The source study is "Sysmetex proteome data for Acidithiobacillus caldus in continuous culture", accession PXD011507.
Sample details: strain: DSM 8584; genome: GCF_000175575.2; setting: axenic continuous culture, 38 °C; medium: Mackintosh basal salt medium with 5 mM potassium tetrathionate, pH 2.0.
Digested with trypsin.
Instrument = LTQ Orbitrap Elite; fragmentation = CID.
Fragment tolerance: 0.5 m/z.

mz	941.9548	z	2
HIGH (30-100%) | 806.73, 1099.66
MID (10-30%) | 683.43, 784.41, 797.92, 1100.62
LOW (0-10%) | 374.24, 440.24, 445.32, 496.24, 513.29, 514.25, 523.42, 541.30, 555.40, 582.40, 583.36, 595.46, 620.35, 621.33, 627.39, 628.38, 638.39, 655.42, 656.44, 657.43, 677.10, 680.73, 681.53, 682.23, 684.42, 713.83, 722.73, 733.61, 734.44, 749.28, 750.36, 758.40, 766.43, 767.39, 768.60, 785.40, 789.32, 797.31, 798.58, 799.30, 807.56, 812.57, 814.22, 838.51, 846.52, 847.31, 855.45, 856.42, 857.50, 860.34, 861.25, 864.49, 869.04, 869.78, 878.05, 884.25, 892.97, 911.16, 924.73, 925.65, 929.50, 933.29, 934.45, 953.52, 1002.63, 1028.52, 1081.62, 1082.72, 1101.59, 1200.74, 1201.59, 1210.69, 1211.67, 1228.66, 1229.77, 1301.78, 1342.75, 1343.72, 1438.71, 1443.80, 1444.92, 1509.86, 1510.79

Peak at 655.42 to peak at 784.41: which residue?
Delta = 128.99; match: glutamate (E) (residue mass 129.04).

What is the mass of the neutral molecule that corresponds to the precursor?
Subtract 1.00728 from the m/z and multiply the result by 2: 1881.895 Da.

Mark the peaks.
y4 (445.32); y5 +H (582.40); y6 +T (683.43); y7 +D (798.58); y8 +G (855.45); y10 +PF (1099.66); y11 +E (1228.66); y12 +N (1342.75); y13 +T (1443.80); y15^2 +PA (806.73); b5 (440.24); b6 +T (541.30); b7 +N (655.42); b8 +E (784.41); b14 (1438.71); b8-H2O (766.43); b8-NH3 (767.39); a6 (513.29); y5 isotope (583.36); y6 isotope (684.42); b8 isotope (785.40); y8 isotope (856.42); y10 isotope (1100.62); y11 isotope (1229.77); y12 isotope (1343.72); y13 isotope (1444.92)

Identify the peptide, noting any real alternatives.
- VGDPATNEPFGDTHANLK 0.99

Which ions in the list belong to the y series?
y4, y5, y6, y7, y8, y10, y11, y12, y13 and y15.

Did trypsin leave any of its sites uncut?
Zero.

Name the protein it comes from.
Rubrerythrin (BAE27_10425, A0A1E7Z0M3), residues 66 to 83.

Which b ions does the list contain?
b5, b6, b7, b8 and b14.